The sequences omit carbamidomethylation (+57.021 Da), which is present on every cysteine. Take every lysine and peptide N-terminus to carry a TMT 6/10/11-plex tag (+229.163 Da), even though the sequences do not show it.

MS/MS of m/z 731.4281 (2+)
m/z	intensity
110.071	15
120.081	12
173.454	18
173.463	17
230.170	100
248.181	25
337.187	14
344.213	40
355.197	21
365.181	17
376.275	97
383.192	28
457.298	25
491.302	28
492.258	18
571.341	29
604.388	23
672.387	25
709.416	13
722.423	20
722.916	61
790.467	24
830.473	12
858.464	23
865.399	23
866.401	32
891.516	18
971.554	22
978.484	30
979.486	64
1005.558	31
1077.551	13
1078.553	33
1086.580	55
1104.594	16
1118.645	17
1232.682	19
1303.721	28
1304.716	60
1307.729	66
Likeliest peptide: NLNTWIDK [0.99]
Modified residues: only the fixed ones
Calculated monoisotopic mass: 1460.8393 Da
Matched intensity: 53%
Bond coverage: 7 of 7
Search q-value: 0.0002
Source protein: Cation channel sperm-associated targeting subunit tau (C2CD6, Q53TS8)
Residues: 336-343
Species: Homo sapiens
Residues the ladder does not order: none
Fragment matches:
- tag ion, 230.170
- b1, 344.213
- y1, 376.275
- b2, 457.298
- y2, 491.302
- b3, 571.341
- y3, 604.388
- b4, 672.387
- precursor-H2O++, 722.423
- precursor-NH3++, 722.916
- y4, 790.467
- a5, 830.473
- b5, 858.464
- y5, 891.516
- b6, 971.554
- y6, 1005.558
- b7, 1086.580
- y7, 1118.645

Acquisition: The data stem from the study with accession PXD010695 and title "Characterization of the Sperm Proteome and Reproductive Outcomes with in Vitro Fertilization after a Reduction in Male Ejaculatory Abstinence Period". Material from Homo sapiens was analysed. Sample details: material: sperm from semen; clinical group: normal. The protein sample was treated with trypsin for digestion. MS/MS on Orbitrap Fusion, fragmentation by HCD.